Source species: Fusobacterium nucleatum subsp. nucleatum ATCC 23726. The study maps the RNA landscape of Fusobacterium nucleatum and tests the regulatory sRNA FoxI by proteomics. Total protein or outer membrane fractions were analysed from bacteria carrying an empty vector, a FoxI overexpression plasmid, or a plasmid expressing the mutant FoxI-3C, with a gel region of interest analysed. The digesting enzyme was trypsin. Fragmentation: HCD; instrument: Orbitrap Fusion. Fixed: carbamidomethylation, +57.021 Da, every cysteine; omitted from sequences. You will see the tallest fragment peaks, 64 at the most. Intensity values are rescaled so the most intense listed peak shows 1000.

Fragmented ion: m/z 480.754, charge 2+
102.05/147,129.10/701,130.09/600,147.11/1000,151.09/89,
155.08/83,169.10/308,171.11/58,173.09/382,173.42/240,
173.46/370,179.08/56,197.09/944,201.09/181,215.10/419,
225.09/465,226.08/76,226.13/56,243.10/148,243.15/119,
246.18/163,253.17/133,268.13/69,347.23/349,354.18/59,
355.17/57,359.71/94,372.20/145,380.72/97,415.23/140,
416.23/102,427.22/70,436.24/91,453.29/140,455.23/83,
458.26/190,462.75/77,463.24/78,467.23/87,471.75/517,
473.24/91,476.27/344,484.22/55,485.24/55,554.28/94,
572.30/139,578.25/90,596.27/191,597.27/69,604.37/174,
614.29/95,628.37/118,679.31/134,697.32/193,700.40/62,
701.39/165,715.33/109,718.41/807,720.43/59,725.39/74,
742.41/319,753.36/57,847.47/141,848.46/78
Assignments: 147.11 (y1); 246.18 (y2); 347.23 (y3); 476.27 (y4); 604.37 (y5); 718.41 (y6); 359.71 (y6^2); 243.10 (b2); 485.24 (b4); 715.33 (b6); 129.10 (y1-H2O); 130.09 (y1-NH3); 458.26 (y4-H2O); 700.40 (y6-H2O); 701.39 (y6-NH3); 415.23 (y7-H2O^2); 225.09 (b2-H2O); 467.23 (b4-H2O); 596.27 (b5-H2O); 697.32 (b6-H2O); 215.10 (a2); 471.75 (precursor-H2O^2); 243.15 (internal NK); 473.24 (internal NKET); 102.05 (imm. E)
Peptide: (+42.01)-AENKETVK
Chance of being right: 0.85
PTMs: acetylation on the N-terminus
Molecular formula: C40H69N11O16
Theoretical neutral mass: 959.4924 Da
Intensity explained: 57%
Taxon: Fusobacterium nucleatum
Order not shown by the fragments: A1-E2